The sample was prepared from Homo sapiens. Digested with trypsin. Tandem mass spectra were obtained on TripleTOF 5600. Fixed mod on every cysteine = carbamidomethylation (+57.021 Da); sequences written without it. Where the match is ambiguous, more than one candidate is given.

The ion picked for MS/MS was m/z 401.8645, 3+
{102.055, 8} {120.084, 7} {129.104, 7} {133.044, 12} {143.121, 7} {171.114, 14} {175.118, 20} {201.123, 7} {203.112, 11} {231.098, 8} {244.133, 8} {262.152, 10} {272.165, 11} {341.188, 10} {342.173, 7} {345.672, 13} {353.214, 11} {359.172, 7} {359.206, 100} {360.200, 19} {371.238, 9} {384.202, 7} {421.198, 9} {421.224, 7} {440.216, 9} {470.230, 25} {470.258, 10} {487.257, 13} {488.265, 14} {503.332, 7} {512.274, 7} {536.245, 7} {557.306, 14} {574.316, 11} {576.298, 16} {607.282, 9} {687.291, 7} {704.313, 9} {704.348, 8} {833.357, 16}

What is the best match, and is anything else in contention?
VAVTEGCQPSR
How sure: 0.99

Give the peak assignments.
359.206 y3
470.230 y4-17
175.118 y1
833.357 y7
171.114 b2
487.257 y4
133.044 Imm-C(cam)
353.214 b4-18
262.152 y2
341.188 y3-18
704.313 y6
102.055 Imm-E
231.098 internal TE
244.133 y4^2
342.173 y3-17
201.123 internal VT
687.291 y6-17